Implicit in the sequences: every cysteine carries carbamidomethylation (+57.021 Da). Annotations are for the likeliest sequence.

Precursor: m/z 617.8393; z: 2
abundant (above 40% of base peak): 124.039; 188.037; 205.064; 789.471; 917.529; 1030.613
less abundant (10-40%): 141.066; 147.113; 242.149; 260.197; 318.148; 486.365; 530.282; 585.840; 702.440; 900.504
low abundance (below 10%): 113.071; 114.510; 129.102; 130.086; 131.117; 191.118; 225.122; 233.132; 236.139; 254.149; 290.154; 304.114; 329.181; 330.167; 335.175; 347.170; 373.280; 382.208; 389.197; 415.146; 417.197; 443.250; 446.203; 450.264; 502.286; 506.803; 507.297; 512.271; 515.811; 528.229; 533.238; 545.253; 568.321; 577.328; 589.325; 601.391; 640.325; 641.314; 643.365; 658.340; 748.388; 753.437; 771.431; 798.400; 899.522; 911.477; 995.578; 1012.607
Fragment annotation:
- y1, 147.113
- y2, 260.197
- y3, 373.280
- y4, 486.365
- y5, 601.391
- y6, 702.440
- y7, 789.471
- y8, 917.529
- y9, 1030.613
- y9++, 515.811
- y10++, 589.325
- b2, 205.064
- b3, 318.148
- b4, 446.203
- b5, 533.238
- y1-H2O, 129.102
- y1-NH3, 130.086
- y8-H2O, 899.522
- y8-NH3, 900.504
- y8-H2O++, 450.264
- y9-H2O, 1012.607
- y9-H2O++, 506.803
- y9-NH3++, 507.297
- b2-CH4SO, 141.066
- b3-CH4SO, 254.149
- b4-CH4SO, 382.208
- b8-CH4SO, 798.400
- b9-CH4SO, 911.477
- a3, 290.154
- precursor-CH4SO++, 585.840
- int LQ, 242.149
- int STD, 304.114
- int LQS, 329.181
- int TDL, 330.167
- int STDL, 417.197
- int TDLI, 443.250
Peptide: GM(+15.99)LQSTDLILK (confident)
Mods: oxidation on M2
Theoretical neutral mass: 1233.6639 Da
Error: +0.1 ppm
Share of listed intensity explained: 74%
Precursor neutral mass: 1233.664 Da
Residues whose order the peaks leave open: none

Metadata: Recorded for this sample: run type: standard; material: synthetic tryptic peptide pool. Data were collected with HCD fragmentation on Orbitrap Fusion ETD. Material: synthetic peptides.